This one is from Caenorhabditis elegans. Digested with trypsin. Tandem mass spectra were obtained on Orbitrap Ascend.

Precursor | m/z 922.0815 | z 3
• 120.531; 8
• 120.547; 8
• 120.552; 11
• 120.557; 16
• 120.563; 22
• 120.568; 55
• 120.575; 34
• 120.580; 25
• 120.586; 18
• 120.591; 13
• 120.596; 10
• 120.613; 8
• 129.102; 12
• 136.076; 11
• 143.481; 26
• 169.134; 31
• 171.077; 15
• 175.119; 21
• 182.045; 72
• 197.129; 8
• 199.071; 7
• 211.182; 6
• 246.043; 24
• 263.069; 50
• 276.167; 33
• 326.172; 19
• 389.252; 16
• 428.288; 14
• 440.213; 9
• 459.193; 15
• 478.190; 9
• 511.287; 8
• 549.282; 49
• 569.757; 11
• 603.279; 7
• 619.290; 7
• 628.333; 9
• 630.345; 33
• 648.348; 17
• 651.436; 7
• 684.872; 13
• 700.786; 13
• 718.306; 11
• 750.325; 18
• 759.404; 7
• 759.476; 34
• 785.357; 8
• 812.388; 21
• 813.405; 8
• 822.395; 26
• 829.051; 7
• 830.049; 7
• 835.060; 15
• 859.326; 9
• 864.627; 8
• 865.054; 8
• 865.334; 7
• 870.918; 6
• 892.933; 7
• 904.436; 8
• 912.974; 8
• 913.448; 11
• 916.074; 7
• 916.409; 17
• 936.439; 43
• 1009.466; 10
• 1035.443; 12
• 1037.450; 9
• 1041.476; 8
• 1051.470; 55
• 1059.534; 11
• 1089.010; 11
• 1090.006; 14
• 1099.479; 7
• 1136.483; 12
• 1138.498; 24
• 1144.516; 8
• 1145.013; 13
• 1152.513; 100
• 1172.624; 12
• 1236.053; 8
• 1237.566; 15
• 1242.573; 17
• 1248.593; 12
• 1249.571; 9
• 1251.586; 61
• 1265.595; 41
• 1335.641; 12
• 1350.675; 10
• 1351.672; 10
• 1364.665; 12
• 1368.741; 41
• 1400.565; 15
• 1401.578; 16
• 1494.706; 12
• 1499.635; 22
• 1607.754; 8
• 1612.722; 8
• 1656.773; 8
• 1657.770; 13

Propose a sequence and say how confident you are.
DM(+15.99)PVENYDKYEVLTDNC(+71.04)VC(+57.02)ITR (90%)

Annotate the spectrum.
imm. Y 136.076, int. PV-CO 169.134, y1 175.119, int. PV 197.129, b2-CH4SO 199.071, b2 263.069, y2 276.167, int. PVE 326.172, y3 389.252, int. PVEN 440.213, b4 459.193, y4 549.282, int. PVENY 603.279, y5-H2O 630.345, y5 648.348, b11++ 700.786, int. PVENYD 718.306, b12++ 750.325, y6 822.395, b7 865.334, y14++ 892.933, parent-H2O+++ 916.074, parent-NH3+++ 916.409, y7 936.439, y8 1051.470, y17++ 1089.010, b18-H2O++ 1099.479, y18-H2O++ 1144.516, y18-NH3++ 1145.013, y9 1152.513, y20-H2O++ 1242.573, y20++ 1251.586, y10 1265.595, y11 1364.665, b11 1400.565, b11 iso1 1401.578, b12 1499.635, b13 1612.722, y13 1656.773, y13 iso1 1657.770

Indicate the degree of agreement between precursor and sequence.
Referenced to the computed m/z of 922.0803, the error is +1.3 ppm.

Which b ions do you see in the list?
b2, b4, b7, b11, b12 and b13.